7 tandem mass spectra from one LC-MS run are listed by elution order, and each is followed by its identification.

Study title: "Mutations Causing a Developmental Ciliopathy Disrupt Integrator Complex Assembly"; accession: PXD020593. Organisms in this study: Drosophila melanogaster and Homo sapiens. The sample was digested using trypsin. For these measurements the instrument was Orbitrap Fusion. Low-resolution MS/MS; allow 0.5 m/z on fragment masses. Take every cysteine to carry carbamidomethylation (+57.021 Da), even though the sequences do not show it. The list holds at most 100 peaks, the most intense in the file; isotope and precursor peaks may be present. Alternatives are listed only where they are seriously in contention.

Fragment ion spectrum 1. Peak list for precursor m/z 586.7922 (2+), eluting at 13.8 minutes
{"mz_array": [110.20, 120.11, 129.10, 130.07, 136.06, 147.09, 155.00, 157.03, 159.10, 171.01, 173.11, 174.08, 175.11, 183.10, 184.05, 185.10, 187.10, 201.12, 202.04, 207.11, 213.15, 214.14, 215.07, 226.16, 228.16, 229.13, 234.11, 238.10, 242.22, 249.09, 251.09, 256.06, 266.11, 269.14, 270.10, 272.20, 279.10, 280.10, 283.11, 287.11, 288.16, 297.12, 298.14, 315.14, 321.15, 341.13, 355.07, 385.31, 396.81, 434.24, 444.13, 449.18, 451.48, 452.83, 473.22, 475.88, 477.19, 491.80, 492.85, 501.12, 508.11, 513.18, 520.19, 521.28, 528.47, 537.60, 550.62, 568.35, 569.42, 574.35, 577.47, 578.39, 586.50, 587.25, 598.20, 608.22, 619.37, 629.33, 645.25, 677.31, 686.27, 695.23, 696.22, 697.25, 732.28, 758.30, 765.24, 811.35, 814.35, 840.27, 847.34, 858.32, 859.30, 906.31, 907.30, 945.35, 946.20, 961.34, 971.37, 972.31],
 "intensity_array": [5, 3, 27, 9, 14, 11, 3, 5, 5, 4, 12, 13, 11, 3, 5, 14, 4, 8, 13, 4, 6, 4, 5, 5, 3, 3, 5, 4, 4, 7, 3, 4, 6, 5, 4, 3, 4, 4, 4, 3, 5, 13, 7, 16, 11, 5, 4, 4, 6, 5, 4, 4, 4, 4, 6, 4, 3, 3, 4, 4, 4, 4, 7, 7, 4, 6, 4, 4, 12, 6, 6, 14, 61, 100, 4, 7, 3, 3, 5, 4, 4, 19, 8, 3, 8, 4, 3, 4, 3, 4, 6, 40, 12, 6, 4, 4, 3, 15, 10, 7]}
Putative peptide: NSIYSSSISSK (confidence 0.99)
Error: -1.9 ppm | Share of listed intensity explained: 33% | Backbone bonds with an ion: 9 of 10 | Measured neutral mass: 1171.570 Da | Residues whose order the peaks leave open: N1-S2
Explained peaks:
147.09	y1
234.11	y2
321.15	y3
434.24	y4
521.28	y5
608.22	y6
695.23	y7
858.32	y8
971.37	y9
202.04	b2
315.14	b3
129.10	y1-H2O
677.31	y7-H2O
184.05	b2-H2O
185.10	b2-NH3
297.12	b3-H2O
174.08	a2
287.11	a3
136.06	imm(Y)
696.22	y7 isotope
859.30	y8 isotope
972.31	y9 isotope

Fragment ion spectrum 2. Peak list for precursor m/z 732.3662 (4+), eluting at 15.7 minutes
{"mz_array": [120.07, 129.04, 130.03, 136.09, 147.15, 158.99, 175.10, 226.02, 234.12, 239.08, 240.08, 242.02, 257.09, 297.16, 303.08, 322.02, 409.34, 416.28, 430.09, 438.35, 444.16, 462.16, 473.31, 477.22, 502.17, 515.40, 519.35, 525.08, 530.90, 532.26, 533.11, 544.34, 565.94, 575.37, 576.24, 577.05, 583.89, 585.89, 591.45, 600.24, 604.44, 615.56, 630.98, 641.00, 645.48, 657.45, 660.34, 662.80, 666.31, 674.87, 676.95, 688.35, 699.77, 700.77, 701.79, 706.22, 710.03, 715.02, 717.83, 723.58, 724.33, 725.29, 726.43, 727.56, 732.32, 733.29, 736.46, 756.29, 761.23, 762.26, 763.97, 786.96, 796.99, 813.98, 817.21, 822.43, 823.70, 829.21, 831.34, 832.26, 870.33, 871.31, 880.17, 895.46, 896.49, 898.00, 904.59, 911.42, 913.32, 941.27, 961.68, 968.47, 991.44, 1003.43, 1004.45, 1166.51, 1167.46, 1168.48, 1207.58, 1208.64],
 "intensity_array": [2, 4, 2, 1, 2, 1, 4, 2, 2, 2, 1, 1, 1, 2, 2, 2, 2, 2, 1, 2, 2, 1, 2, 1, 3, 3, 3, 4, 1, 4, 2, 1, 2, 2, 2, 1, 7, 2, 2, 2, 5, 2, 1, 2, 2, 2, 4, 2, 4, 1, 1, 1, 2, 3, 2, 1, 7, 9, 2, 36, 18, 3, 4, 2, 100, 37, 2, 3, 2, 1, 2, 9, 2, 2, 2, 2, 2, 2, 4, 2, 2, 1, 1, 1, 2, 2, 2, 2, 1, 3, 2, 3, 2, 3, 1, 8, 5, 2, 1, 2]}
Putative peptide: HQGDGNAHIVTSNSATAVPQANPQTSPVK (confidence 0.99)
Error: +1.0 ppm | Share of listed intensity explained: 14% | Backbone bonds with an ion: 8 of 28 | Measured neutral mass: 2925.436 Da | Residues whose order the peaks leave open: H1-H8, I9-N13, A15-A17, P19-A21, P23-V28
Explained peaks:
147.15	y1
756.29	y7
870.33	y8
1166.51	y11
583.89	y11++
817.21	b8
666.31	b13++
710.03	b14++
831.34	b17++
129.04	y1-H2O
477.22	b5-H2O
700.77	b14-H2O++
786.96	b16-H2O++
1167.46	y11 isotope

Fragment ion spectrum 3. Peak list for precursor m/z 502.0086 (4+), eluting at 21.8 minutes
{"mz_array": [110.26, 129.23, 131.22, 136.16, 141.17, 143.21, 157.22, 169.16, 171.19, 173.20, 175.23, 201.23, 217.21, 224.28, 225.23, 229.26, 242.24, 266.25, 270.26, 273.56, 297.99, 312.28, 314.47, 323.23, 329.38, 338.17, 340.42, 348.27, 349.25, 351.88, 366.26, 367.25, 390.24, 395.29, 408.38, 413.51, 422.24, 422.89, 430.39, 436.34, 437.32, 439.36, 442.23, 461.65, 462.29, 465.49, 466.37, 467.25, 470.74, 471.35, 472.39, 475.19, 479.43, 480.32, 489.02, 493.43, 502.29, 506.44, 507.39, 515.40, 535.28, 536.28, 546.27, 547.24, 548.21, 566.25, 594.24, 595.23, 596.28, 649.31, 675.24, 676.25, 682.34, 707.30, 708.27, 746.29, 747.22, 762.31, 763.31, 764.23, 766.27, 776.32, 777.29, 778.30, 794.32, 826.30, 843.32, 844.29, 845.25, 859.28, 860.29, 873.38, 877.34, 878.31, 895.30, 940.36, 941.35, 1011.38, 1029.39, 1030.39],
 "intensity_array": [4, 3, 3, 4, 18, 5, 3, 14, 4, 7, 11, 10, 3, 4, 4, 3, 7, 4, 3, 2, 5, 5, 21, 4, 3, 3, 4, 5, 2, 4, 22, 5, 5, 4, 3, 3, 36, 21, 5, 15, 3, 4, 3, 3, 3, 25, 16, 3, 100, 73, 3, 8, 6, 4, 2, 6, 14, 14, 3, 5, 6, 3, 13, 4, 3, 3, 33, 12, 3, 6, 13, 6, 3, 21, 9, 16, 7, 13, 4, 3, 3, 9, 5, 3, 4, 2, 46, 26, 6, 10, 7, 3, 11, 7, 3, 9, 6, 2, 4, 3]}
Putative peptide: DLHVEISTVAPPAEAYHR (confidence 0.99)
Error: -0.6 ppm | Share of listed intensity explained: 57% | Backbone bonds with an ion: 11 of 17 | Measured neutral mass: 2004.005 Da | Residues whose order the peaks leave open: D1-H3, V4-E5, T8-V9, Y16-R18
Explained peaks:
475.19	y3
546.27	y4
675.24	y5
746.29	y6
843.32	y7
422.24	y7++
940.36	y8
470.74	y8++
1011.38	y9
506.44	y9++
471.35	y13+++
366.26	b3
594.24	b5
707.30	b6
794.32	b7
826.30	y7-NH3
776.32	b7-H2O
877.34	b8-H2O
762.31	y14-NH3++ or y14-H2O++
367.25	b3 isotope
547.24	y4 isotope
595.23	b5 isotope
676.25	y5 isotope
708.27	b6 isotope
747.22	y6 isotope
777.29	b7-H2O isotope
844.29	y7 isotope
878.31	b8-H2O isotope
941.35	y8 isotope

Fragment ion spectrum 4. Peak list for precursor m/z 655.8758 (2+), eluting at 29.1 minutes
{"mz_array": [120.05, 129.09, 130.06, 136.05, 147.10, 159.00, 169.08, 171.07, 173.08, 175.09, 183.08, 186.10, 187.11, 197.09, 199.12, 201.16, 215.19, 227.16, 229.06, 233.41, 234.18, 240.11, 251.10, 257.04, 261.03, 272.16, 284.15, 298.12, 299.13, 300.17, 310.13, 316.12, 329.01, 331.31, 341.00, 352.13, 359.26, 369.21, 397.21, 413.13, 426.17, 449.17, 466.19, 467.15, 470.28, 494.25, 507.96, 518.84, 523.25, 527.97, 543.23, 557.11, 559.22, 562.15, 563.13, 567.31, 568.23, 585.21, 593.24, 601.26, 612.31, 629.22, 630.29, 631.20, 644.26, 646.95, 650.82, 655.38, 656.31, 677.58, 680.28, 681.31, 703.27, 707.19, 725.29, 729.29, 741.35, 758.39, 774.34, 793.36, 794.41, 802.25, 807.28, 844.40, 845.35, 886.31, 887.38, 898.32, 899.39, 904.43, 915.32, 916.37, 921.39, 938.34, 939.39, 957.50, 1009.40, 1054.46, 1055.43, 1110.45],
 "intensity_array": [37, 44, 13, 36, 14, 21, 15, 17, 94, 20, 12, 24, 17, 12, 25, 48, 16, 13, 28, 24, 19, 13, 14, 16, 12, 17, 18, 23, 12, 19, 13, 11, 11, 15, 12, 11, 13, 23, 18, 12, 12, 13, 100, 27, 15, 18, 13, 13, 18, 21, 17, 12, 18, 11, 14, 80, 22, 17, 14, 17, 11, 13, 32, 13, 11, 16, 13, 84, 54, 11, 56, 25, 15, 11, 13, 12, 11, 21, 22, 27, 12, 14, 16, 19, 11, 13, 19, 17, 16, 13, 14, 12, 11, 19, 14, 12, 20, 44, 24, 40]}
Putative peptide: NAAPLDVASILAR (confidence 0.99)
Error: +1.3 ppm | Share of listed intensity explained: 17% | Backbone bonds with an ion: 9 of 12 | Measured neutral mass: 1309.737 Da | Residues whose order the peaks leave open: N1-A2, S9-I10, L11-A12
Explained peaks:
175.09	y1
359.26	y3
559.22	y5
630.29	y6
729.29	y7
844.40	y8
957.50	y9
1054.46	y10
186.10	b2
257.04	b3
467.15	b5
612.31	y6-H2O
240.11	b3-NH3
449.17	b5-H2O
229.06	a3 or y2-NH3
646.95	p-H2O++
631.20	y6 isotope
845.35	y8 isotope
1055.43	y10 isotope

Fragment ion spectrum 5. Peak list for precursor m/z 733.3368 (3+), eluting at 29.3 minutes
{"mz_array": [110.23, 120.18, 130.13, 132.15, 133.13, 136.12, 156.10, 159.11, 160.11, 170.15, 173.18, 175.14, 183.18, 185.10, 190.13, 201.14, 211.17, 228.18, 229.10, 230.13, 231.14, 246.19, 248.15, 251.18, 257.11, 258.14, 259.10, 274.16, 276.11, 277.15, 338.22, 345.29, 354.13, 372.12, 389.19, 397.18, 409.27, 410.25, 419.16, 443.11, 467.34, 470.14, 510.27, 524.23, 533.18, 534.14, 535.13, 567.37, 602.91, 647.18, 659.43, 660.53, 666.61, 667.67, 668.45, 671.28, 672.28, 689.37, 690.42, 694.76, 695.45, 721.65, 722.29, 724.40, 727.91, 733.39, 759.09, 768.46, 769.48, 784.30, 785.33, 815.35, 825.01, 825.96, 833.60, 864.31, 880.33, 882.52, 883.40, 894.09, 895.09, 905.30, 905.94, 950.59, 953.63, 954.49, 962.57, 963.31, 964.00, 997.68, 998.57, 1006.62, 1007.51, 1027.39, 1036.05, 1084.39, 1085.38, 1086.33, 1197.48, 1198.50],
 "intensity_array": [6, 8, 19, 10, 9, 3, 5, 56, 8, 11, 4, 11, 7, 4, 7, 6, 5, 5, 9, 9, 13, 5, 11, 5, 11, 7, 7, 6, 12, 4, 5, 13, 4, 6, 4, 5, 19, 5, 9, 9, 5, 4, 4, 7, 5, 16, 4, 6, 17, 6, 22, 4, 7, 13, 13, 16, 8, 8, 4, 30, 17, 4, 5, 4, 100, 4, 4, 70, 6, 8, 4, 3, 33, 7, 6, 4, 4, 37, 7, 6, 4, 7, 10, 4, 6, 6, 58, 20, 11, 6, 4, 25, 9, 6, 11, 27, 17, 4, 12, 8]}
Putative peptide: WSDGSMSLHLGNEIFDAYR (confidence 0.99)
Error: -0.6 ppm | Share of listed intensity explained: 29% | Backbone bonds with an ion: 15 of 18 | Measured neutral mass: 2196.989 Da | Residues whose order the peaks leave open: G4-S5, M6-S7, N12-E13
Explained peaks:
175.14	y1
338.22	y2
409.27	y3
524.23	y4
671.28	y5
784.30	y6
1027.39	y8
1084.39	y9
1197.48	y10
667.67	y11++
724.40	y12++
962.57	y17++
1006.62	y18++
274.16	b2
389.19	b3
533.18	b5
864.31	b8
136.12	imm(Y)
159.11	imm(W)
410.25	y3 isotope
672.28	y5 isotope
785.33	y6 isotope
1085.38	y9 isotope
1198.50	y10 isotope

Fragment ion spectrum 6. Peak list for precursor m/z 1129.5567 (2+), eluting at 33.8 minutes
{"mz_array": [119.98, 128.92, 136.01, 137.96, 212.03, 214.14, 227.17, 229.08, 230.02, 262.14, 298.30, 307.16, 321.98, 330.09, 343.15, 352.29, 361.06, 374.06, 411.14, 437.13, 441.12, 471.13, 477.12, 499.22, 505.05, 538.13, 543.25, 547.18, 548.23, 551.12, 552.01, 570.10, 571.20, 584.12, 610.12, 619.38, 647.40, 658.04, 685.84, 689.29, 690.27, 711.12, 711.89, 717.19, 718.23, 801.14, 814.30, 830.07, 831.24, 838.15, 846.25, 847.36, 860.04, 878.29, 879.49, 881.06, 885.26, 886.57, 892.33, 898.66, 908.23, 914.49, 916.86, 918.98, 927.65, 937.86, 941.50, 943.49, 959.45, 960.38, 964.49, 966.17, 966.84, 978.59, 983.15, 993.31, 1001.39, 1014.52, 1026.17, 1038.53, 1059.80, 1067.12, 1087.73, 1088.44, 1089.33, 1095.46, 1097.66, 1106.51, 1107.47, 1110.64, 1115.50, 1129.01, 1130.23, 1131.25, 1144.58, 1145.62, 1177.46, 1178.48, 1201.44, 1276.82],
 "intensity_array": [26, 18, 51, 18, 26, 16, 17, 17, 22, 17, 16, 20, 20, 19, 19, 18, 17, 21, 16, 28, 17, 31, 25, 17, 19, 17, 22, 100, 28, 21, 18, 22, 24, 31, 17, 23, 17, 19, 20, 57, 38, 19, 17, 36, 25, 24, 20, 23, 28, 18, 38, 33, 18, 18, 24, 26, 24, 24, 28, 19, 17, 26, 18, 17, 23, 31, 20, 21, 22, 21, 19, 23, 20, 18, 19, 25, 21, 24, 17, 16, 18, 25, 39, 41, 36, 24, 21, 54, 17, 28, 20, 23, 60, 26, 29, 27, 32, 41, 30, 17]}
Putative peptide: TGYFNPSNTVAFLEGLPSSTR (confidence 0.99)
Error: -1.2 ppm | Share of listed intensity explained: 20% | Backbone bonds with an ion: 8 of 20 | Measured neutral mass: 2257.099 Da | Residues whose order the peaks leave open: T1-Y3, F4-N8, T9-V10, G15-L16, P17-R21
Explained peaks:
547.18	y5
717.19	y7
846.25	y8
959.45	y9
1106.51	y10
1177.46	y11
689.29	y13++
321.98	b3
441.12	a4
119.98	imm(F)
136.01	imm(Y)
548.23	y5 isotope
1107.47	y10 isotope

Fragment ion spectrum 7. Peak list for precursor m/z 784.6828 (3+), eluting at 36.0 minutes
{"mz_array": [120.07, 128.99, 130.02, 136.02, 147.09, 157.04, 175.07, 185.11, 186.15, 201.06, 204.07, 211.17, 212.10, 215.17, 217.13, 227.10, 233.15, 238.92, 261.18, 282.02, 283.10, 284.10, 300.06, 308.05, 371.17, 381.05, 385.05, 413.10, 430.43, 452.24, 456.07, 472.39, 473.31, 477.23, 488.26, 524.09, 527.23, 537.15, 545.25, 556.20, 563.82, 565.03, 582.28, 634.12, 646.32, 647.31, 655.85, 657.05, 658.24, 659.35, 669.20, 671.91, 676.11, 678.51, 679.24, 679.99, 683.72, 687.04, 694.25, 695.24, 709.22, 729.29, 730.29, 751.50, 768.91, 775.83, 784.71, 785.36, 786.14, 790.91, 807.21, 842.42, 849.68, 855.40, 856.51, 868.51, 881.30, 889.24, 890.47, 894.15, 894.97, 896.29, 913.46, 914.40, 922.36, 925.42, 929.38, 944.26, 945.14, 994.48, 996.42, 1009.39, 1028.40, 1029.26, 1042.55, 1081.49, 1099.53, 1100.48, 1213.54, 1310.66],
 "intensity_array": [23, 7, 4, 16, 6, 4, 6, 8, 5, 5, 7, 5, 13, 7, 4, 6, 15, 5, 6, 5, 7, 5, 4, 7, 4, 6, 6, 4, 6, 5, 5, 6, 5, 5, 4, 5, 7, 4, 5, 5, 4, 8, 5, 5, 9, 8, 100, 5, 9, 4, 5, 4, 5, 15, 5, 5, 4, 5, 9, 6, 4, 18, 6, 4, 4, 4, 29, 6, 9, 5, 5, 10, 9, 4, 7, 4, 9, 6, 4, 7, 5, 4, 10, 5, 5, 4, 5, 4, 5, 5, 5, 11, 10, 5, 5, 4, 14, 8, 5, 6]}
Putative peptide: SGYMLQETSQFADSIEQMMR (confidence 0.90)
Error: +1.4 ppm | Share of listed intensity explained: 12% | Backbone bonds with an ion: 6 of 19 | Measured neutral mass: 2351.027 Da | Residues whose order the peaks leave open: S1-Y3, M4-S9, Q10-A12, D13-S14, E16-M19
Explained peaks:
175.07	y1
694.25	y5
807.21	y6
1009.39	y8
678.51	y11++
308.05	b3
120.07	imm(F)
136.02	imm(Y)